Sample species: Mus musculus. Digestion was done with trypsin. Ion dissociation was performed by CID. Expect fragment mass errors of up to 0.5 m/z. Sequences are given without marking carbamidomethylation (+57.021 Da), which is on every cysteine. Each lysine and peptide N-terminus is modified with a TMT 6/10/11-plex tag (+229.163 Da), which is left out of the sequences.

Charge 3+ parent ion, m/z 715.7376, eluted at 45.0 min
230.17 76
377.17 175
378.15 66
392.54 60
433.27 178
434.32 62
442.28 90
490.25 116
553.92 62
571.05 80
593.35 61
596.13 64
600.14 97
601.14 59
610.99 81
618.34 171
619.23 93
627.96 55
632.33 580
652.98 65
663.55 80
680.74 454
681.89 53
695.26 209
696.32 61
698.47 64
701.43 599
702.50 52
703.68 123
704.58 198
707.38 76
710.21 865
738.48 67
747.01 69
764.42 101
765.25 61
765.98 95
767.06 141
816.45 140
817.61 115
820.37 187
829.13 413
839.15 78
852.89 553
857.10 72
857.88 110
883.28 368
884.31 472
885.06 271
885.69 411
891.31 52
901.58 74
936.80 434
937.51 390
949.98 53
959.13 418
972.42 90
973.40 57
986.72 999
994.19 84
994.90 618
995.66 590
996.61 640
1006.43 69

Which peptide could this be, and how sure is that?
FIQTTANTRPSVSAPAVR - 99%

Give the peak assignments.
mz,ion
377.17,b1
433.27,y9-H2O++
442.28,y4 or y9++
490.25,b2
571.05,y11++
600.14,y6
618.34,b3
627.96,y12++
632.33,b9++
663.55,y13++
680.74,b10++
701.43,b4-H2O
702.50,b4-H2O isotope
764.42,y15++ or b12-H2O++
820.37,b5
852.89,b14++
883.28,y9
885.06,y17++
891.31,b6
936.80,b16++

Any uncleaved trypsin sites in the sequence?
None were missed.

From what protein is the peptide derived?
Protein strawberry notch homolog 1 (Sbno1, Q689Z5), residues 121 to 138.

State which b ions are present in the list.
b1, b2, b3, b5, b6, b9, b10, b14 and b16.

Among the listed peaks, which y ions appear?
y6, y9, y11, y12, y13 and y17.